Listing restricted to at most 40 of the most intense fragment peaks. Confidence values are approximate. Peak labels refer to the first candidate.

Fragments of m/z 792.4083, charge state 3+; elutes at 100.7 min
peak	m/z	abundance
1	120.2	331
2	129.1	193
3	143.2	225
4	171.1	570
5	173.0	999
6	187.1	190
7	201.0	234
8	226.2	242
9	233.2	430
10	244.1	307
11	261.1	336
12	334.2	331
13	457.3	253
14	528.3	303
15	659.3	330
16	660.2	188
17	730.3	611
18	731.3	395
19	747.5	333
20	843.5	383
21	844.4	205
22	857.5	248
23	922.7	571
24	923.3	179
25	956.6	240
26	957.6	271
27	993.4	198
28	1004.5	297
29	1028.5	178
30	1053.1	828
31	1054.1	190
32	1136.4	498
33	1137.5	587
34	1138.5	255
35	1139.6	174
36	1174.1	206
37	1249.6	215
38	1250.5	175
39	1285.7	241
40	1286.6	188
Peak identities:
457.3 → y4
528.3 → y5 +A
659.3 → y6 +M
730.3 → y7 +A
843.5 → y8 +I
956.6 → y9 +L
1285.7 → y12 +EEA
922.7 → y17 2+
171.1 → b2 +VA
129.1 → y1-H2O
143.2 → a2
244.1 → a3
660.2 → y6 isotope
844.4 → y8 isotope
1286.6 → y12 isotope
Candidate peptides:
  VATPYMADQLEEALIAMAGPRK, probability 0.98
Mods: none | Theoretical neutral mass: 2374.2025 Da | Matched intensity: 37% | Order taken from the database: V1-A2, T3-Y5, M6-L10, E11-A13, G19-K22

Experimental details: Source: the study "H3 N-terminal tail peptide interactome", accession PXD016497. The sample material stems from Xenopus laevis. Recorded for this sample: material: egg extract; extract: biotinylated H3.3 N-terminal tail peptide pull-down, streptavidin beads. Protein cleavage by trypsin. Spectra were acquired by HCD fragmentation; the instrument was Orbitrap Fusion. Fragment tolerance: 0.5 m/z.